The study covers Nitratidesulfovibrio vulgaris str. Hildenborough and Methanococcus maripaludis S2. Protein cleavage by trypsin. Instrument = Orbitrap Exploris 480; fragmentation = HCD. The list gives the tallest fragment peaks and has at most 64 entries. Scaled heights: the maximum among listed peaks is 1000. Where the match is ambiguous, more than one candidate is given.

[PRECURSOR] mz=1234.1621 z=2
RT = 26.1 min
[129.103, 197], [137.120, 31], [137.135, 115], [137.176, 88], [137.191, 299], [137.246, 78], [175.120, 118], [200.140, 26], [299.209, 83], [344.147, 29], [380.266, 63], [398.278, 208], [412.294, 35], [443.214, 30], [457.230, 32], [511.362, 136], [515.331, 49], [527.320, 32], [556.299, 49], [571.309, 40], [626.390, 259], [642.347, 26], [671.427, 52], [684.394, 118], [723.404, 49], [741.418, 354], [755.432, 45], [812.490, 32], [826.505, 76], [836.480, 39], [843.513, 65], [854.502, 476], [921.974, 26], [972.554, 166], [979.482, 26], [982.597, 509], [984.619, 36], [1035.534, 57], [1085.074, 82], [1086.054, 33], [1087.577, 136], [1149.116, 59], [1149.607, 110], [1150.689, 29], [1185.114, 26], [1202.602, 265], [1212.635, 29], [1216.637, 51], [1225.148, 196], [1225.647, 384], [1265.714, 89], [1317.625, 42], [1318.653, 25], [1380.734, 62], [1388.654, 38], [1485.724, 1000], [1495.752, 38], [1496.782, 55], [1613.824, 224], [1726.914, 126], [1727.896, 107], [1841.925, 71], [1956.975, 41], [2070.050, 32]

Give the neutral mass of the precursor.
2466.310 Da, where the mass equals 2 times (m/z − 1.00728).

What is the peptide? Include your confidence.
- VAKVLDDIKPADDDETAGVNIIR (confidence 99%)

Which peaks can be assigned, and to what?
1485.724  y14
982.597  b9
854.502  b8
1225.647  prec-NH3++
741.418  b7
1202.602  y11
626.390  b6
1613.824  y15
398.278  b4
1225.148  prec-H2O++
972.554  y9
1087.577  y10
511.362  b5
1726.914  y16
175.120  y1
1265.714  b12
299.209  b3
1085.074  y20++
826.505  a8
1841.925  y17
843.513  y8
380.266  b4-H2O
1380.734  b13
1149.116  y21++
1035.534  y19++
671.427  y6
515.331  y4
723.404  b7-H2O
1317.625  y12
1956.975  y18
836.480  b8-H2O
1495.752  b14
1388.654  y13
412.294  AKVL internal
457.230  LDDI internal
2070.050  y19
443.214  VLDD internal
1150.689  b11
344.147  LDD internal
200.140  AK internal

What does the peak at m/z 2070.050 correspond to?
It is y19 at m/z 2070.050: the last 19 residues (LDDIKPADDDETAGVNIIR), charge 1+.

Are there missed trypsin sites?
1 missed, following K3.

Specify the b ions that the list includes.
b3, b4, b5, b6, b7, b8, b9, b11, b12, b13 and b14.

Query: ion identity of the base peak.
The ion at m/z 1485.724 is y14, corresponding to the last 14 residues (PADDDETAGVNIIR), charge 1+.